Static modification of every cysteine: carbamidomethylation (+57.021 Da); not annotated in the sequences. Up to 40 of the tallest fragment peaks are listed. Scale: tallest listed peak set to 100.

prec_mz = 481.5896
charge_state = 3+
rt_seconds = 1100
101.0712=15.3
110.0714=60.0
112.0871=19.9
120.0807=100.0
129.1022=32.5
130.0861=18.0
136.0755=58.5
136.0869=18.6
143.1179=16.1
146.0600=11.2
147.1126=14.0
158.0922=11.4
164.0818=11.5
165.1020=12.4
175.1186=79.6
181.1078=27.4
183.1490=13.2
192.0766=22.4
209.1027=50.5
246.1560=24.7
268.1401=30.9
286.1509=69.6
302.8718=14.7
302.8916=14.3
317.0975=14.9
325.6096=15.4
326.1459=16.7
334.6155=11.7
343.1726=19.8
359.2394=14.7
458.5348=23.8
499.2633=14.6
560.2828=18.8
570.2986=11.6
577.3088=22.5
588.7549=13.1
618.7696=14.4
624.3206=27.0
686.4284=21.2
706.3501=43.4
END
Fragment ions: 101.07 -> a(1), 112.09 -> R-17 immonium, 158.09 -> y(1)-17, 175.12 -> y(1), 246.16 -> y(2), 268.14 -> b(2)-17, 359.24 -> y(3), 560.28 -> y(4)-17, 577.31 -> y(4), 624.32 -> b(6), 706.35 -> y(5)
Top hit: QRPGQGLEW(diox)IAR
Certainty: good, 90%
Molecular formula: C62H99N21O19
Error: +3.0 ppm
Intensity explained: 29%
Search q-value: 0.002
Neutral mass: 1441.747 Da

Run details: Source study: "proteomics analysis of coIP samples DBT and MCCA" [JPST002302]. The sample under study is from Mus musculus. Experimental condition: treatment: IgG control pull-down. Proteolysis was carried out with trypsin. Mass spectrometer: Q Exactive. Fragmentation method: HCD.